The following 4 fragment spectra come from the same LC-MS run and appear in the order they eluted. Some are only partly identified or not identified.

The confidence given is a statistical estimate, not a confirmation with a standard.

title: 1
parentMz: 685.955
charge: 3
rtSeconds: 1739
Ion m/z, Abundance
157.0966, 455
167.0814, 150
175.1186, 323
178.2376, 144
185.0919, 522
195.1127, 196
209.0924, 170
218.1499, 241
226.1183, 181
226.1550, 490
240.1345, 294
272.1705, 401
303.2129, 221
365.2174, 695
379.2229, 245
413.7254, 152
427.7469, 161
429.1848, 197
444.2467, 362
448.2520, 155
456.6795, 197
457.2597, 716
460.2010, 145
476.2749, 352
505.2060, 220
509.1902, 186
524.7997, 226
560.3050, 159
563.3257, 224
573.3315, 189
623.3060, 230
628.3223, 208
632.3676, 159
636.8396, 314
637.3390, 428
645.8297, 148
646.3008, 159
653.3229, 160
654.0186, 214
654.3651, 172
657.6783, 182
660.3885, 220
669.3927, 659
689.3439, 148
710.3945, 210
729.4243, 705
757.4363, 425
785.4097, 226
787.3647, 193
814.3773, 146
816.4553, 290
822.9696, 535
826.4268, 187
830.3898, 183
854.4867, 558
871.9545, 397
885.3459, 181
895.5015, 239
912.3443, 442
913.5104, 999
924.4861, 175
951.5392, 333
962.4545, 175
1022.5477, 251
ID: T(ph)SSKES(ph)S(ph)PVPSPTLDRK (very low, 20%); else TS(ph)SKES(ph)S(ph)PVPSPTLDRK (very low, 15%); else TSS(ph)KES(ph)S(ph)PVPSPTLDRK (very low, 10%); else T(ph)S(ph)SKESS(ph)PVPSPTLDRK (very low, 10%)
Annotation, assuming the first:
y2 303.2129
y6 2+ 365.2174
y8-H2O 2+ 448.2520
y8 2+ 457.2597
y5 632.3676
y6 729.4243
y7 816.4553
y8-H2O 895.5015
y8 913.5104

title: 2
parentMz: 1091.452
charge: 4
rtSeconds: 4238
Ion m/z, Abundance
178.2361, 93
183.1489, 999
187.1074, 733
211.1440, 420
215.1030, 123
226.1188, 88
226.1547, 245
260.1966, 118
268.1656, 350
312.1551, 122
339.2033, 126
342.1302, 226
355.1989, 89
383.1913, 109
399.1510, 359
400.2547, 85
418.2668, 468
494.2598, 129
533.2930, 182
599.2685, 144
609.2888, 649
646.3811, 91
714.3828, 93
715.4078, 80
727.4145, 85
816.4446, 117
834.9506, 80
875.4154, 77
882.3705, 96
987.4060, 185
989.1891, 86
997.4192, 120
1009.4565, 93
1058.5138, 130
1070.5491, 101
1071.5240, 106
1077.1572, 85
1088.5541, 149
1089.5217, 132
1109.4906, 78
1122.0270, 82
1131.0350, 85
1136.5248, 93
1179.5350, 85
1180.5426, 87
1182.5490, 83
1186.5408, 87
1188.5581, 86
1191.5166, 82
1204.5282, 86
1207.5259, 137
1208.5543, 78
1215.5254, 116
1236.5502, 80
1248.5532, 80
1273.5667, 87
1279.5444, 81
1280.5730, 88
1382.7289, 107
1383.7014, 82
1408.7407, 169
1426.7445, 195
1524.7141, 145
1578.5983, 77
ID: DVPLGPEDPKEEDGS(ph)FDYS(ph)DEDNKPLQGSQTS(ph)LDGTIK (very low, 35%); else DVPLGPEDPKEEDGS(ph)FDY(ph)SDEDNKPLQGSQTS(ph)LDGTIK (very low, 15%); else DVPLGPEDPKEEDGS(ph)FDYS(ph)DEDNKPLQGSQT(ph)SLDGTIK (very low, 10%); else DVPLGPEDPKEEDGS(ph)FDY(ph)SDEDNKPLQGSQT(ph)SLDGTIK (very low, 5%)
Annotation, assuming the first:
a2 187.1074
b2 215.1030
y2 260.1966
internal PLG 268.1656
b3 312.1551
internal PLQ 339.2033
internal PED 342.1302
internal PKE 355.1989
internal GPED 399.1510
y4-H2O 400.2547
y4 418.2668
internal PLGPE 494.2598
y5 533.2930
internal PKEED 599.2685
internal PLGPED 609.2888
y6 646.3811
y7-H3PO4 715.4078
y8-H3PO4 816.4446
y16-H3PO4 2+ 834.9506
y16-NH3 2+ 875.4154
y11-H3PO4 1088.5541
y21-H3PO4 2+ 1179.5350
y11 1186.5408
y14-H3PO4 1426.7445
y14 1524.7141

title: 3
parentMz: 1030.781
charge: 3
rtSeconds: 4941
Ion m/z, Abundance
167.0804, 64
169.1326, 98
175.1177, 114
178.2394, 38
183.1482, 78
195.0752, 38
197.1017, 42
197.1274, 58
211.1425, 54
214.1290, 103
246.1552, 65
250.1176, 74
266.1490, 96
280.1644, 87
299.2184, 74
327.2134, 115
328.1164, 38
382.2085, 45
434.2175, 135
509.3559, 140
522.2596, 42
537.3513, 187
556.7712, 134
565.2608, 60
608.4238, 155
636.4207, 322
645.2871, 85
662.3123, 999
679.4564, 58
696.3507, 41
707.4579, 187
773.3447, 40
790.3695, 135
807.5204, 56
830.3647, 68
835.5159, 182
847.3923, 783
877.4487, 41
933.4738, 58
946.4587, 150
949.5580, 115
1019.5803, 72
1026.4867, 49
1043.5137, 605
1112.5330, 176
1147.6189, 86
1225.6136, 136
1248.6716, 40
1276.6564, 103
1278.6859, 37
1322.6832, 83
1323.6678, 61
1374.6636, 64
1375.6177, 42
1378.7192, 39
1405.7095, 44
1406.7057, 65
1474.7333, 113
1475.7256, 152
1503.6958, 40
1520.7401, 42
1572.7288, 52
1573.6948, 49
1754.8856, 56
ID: GRIPIVAQNS(ph)EEES(ph)PLS(ph)PVGQPMGMAR (high, 98%)
Matched intensity: 81%; Bonds covered: 17 of 26
Annotation:
internal PV-CO 169.1326
y1 175.1177
internal IP-CO 183.1482
b2-NH3 197.1017
internal PV 197.1274
internal IP 211.1425
b2 214.1290
y2 246.1552
a3 299.2184
b3 327.2134
internal PVGQ 382.2085
y4 434.2175
a5 509.3559
y10 2+ 522.2596
b5 537.3513
y11-H3PO4 2+ 556.7712
y5 565.2608
a6 608.4238
b6 636.4207
y6-NH3 645.2871
y6 662.3123
b7 707.4579
y7-NH3 773.3447
y7 790.3695
a8 807.5204
y8-NH3 830.3647
b8 835.5159
y8 847.3923
y9 946.4587
b9 949.5580
y10-NH3 1026.4867
y10 1043.5137
y11-H3PO4 1112.5330
b11-H3PO4 1147.6189
y12-H3PO4 1225.6136
b12-H3PO4 1276.6564
y13-H3PO4 1322.6832
b13-H3PO4 1405.7095
b13-H3PO4 isotope 1406.7057
b13 1503.6958

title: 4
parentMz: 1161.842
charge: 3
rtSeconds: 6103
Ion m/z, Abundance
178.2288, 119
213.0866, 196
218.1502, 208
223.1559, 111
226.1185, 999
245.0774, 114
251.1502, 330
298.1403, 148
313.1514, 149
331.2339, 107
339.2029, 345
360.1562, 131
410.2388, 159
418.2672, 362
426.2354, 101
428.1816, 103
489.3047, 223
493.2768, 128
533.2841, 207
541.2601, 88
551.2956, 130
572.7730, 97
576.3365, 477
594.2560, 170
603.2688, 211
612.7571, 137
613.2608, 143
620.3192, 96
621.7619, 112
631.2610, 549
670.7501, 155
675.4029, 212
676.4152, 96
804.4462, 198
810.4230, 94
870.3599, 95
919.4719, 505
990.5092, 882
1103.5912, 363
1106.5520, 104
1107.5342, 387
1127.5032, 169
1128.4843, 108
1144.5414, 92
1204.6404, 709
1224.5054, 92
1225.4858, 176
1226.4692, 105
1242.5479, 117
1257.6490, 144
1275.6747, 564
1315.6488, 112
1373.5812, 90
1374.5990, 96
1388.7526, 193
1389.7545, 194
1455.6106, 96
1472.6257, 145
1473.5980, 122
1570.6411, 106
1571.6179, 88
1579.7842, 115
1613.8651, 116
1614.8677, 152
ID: HLS(ph)NVSS(ph)TGS(ph)IDMVDSPQLATLADEVSASLAK (very low, 20%); else HLS(ph)NVSST(ph)GS(ph)IDMVDSPQLATLADEVSASLAK (very low, 15%); else HLS(ph)NVSS(ph)T(ph)GSIDMVDSPQLATLADEVSASLAK (very low, 10%); else HLS(ph)NVSSTGS(ph)IDMVDS(ph)PQLATLADEVSASLAK (very low, 10%)
Annotation, assuming the first:
y2 218.1502
a2 223.1559
internal PQ 226.1185
internal DE 245.0774
b2 251.1502
internal SPQ 313.1514
y3 331.2339
internal PQL 339.2029
internal IDM 360.1562
internal PQLA 410.2388
y4 418.2672
internal SPQL 426.2354
y5 489.3047
b5-H3PO4 533.2841
y6 576.3365
a5 603.2688
b6-H3PO4 620.3192
b5 631.2610
b12-H3PO4 2+ 670.7501
y7 675.4029
y8 804.4462
y9 919.4719
y10 990.5092
y11 1103.5912
y12 1204.6404
y13 1275.6747
y26-H2O 2+ 1374.5990
y14 1388.7526
y14 isotope 1389.7545
y16 1613.8651
y16 isotope 1614.8677

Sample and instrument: organism=Mus musculus. Conditions of this sample: strain: C57; material: sensorimotor cortex homogenate; treatment: monomeric alpha-synuclein (control); time: 3 months post-injection; extract: phosphopeptide enrichment (PolyMAC). Digestion was done with trypsin. The instrument in this experiment was Orbitrap Fusion Lumos; ions were fragmented by HCD.